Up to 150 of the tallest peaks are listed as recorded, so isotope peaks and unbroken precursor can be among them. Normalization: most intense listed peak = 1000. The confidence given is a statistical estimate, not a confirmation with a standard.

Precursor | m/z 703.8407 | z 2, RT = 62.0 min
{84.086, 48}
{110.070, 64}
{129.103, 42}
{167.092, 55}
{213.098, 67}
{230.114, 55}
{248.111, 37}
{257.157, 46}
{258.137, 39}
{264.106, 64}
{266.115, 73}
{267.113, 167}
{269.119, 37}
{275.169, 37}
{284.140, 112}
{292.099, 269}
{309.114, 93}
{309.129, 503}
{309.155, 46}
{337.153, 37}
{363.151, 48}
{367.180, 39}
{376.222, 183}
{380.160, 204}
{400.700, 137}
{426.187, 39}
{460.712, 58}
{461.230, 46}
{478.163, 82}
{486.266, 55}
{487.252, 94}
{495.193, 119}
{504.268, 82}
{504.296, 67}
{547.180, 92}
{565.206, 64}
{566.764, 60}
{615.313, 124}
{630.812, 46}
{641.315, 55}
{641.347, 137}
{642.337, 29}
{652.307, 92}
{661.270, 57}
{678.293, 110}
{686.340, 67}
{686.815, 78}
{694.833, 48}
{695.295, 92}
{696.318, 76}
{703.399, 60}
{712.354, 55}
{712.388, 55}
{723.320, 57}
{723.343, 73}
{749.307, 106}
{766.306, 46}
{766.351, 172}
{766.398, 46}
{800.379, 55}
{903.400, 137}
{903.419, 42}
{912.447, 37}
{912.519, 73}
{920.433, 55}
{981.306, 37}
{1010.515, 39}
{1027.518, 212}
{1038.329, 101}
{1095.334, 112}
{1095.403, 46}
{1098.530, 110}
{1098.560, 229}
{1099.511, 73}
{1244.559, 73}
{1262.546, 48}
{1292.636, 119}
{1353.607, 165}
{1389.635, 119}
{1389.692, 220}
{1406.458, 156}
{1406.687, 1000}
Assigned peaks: 275.169 y2; 376.222 y3; 504.268 y4; 641.347 y5; 712.388 y6; 1027.518 y9; 1098.560 y10; 1292.636 y11; 309.129 b2; 380.160 b3; 495.193 b4; 766.351 b7; 903.400 b8; 566.764 b10++; 129.103 y1-H2O; 486.266 y4-H2O; 487.252 y4-NH3; 292.099 b2-NH3; 478.163 b4-NH3; 565.206 b5-NH3; 678.293 b6-NH3; 749.307 b7-NH3; 694.833 p-H2O++; 1406.687 p; 110.070 imm. H
Hits:
1) NH[+57.0215]ADSLAHQTQK [75%]
2) [+57.0215]-NHADSLAHQTQK [15%]

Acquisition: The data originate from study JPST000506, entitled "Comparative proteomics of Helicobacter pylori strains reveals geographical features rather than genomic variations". Digest: trypsin.